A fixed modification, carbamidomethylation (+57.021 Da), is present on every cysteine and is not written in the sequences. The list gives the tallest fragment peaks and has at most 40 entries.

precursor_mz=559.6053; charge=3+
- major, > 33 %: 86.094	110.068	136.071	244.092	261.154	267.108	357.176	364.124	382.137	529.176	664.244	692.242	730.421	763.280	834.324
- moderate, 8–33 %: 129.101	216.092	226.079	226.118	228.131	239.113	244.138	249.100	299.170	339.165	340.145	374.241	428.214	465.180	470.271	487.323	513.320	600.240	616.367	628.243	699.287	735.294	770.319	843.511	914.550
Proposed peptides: {"HEDM[Oxidation]YAAINELINK": "confident, 99%"}
Formula: C72H113N19O25S
Theoretical neutral mass: 1675.7876 Da
Precursor error: +3.9 ppm
Explained intensity: 85%
Backbone bonds with an ion: 11 of 13
Precursor neutral mass: 1675.794 Da
Residues the ladder does not order: H1-E2, N13-K14
Assignments:
y2: 261.15
y3: 374.24
y4: 487.32
y5: 616.37
y6: 730.42
y7: 843.51
y8: 914.55
b2: 267.11
b3: 382.14
b4: 529.18
b5: 692.24
b6: 763.28
b7: 834.32
y1-H2O: 129.10
y2-NH3: 244.14
b2-H2O: 249.10
b3-H2O: 364.12
b5-CH4SO: 628.24
b6-CH4SO: 699.29
b7-CH4SO: 770.32
b8-H2O^2+: 465.18
a1: 110.07
a2: 239.11
a5: 664.24
a6: 735.29
internal-NE: 244.09
internal-AIN: 299.17
internal-INE-H2O: 339.17
internal-INE: 357.18
internal-AINE: 428.21
internal-INEL: 470.27
imm. L/I: 86.09

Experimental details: Phosphoproteomic-style LC-MS/MS runs of what is probably Klebsiella pneumoniae, with peptides enriched by hydroxy acid-modified metal oxide chromatography (HAMMOC). Runs include enriched samples, a precipitate fraction and a magA-labelled sample set, each in duplicate. Protease for the digest: trypsin.